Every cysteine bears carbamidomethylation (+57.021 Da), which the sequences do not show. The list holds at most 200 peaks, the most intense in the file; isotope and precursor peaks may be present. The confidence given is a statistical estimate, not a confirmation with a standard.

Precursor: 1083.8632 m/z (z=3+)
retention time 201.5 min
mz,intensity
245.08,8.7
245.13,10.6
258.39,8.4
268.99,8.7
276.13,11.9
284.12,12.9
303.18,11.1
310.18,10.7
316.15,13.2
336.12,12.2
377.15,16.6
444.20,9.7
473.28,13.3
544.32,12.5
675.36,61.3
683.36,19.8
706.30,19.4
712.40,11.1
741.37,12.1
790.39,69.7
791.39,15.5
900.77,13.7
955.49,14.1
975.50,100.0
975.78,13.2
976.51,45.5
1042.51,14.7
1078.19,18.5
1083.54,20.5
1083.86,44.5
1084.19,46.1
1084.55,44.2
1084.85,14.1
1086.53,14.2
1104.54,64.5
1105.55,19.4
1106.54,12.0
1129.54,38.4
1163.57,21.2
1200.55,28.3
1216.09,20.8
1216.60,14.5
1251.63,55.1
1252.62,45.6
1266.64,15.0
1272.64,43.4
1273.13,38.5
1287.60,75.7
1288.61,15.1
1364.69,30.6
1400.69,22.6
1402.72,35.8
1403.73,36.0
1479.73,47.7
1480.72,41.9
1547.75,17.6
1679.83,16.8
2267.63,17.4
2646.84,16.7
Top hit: AAEDYGVIKTDMFQTVDLFEGKDMAAVQR isolated at M+1
P(correct): 65%
Alternatives: AAEDYGVIKTDMFQ(+0.98)TVDLFEGKDMAAVQR (prob. 25%)
From protein: Transgelin (TAGLN, Q01995)
Taxon: Homo sapiens
Measured neutral mass: 3248.568 Da (M+1 peak)
Peak annotations for the leading candidate: 303.18: y2, 473.28: y4, 544.32: y5, 675.36: y6, 790.39: y7, 975.50: y9, 1104.54: y10, 1251.63: y11, 1364.69: y12, 1479.73: y13, 1679.83: y15, 706.30: b7, 1163.57: b11, 1287.60: b23++, 1086.53: y10-H2O, 245.08: int(ED), 276.13: int(FQ), 316.15: int(TVD), 336.12: int(DYG), 791.39: y7 13C, 976.51: y9 13C, 1252.62: y11 13C

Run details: Species of origin: Homo sapiens. The sample: material: colon mucosa biopsy; clinical group: rheumatoid arthritis, gastrointestinal healthy; method: label-free LC-MS/MS, Q Exactive Plus, positive DDA. The proteins were cleaved with trypsin. The experiment used HCD for fragmentation.